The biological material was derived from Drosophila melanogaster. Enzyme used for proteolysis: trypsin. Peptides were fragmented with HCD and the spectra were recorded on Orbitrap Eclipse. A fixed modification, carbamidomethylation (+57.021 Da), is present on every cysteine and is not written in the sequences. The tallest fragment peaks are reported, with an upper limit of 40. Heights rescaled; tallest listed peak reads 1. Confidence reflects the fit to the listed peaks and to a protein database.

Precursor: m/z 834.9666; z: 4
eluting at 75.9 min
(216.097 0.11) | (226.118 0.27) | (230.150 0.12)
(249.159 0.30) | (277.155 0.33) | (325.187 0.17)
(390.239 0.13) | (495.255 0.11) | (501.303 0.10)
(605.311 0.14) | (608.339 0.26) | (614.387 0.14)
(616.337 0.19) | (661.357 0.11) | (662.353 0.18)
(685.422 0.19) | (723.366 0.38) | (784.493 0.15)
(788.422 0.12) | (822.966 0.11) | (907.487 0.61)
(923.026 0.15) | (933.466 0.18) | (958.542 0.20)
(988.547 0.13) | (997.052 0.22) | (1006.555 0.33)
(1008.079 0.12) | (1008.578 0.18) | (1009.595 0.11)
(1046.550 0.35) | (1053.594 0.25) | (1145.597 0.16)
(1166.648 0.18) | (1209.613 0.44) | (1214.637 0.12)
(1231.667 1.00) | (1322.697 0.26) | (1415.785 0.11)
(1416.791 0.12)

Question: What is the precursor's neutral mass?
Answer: 3335.837 Da [(m/z − 1.00728) × 4].

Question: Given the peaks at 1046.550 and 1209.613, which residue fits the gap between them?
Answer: It works out to 163.063, which fits tyrosine (Y) (residue mass 163.063).

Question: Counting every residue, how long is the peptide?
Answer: The peptide is 30 residues long.

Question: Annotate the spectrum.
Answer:
y4: 495.255
y5 +L: 608.339
y6 +D: 723.366
y8 +AL: 907.487
y9 +V: 1006.555
y11 +PQ: 1231.667
y11^2: 616.337
y13 +AI: 1415.785
y15^2 +TK: 822.966
y17^2 +TV: 923.026
y18^2 +A: 958.542
y19^2 +V: 1008.079
b2 +LY: 277.155
b3 +L: 390.239
b6 +AAE: 661.357
b9 +KQE: 1046.550
b10 +Y: 1209.613
b10^2: 605.311
b11 +I: 1322.697
b18^2: 997.052
b19^2 +I: 1053.594
y9-18: 988.547
y11-17: 1214.637
b14-18^2: 788.422
a2: 249.159
int. PQ: 226.118
int. TK: 230.150
int. PQV: 325.187
y19^2 M+1: 1008.578
y13 M+1: 1416.791

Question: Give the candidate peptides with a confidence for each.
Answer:
  LYLAAEKQEYIVATVTKAIPQVALDLNFSK - confident, 99%

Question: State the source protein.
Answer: 39 kDa FK506-binding nuclear protein (Fkbp39, P54397), residues 38 to 67.

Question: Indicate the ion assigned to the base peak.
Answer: m/z 1231.667 is y11: the last 11 residues (PQVALDLNFSK), charge 1+.

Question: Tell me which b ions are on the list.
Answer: b2, b3, b6, b9, b10, b11, b18 and b19.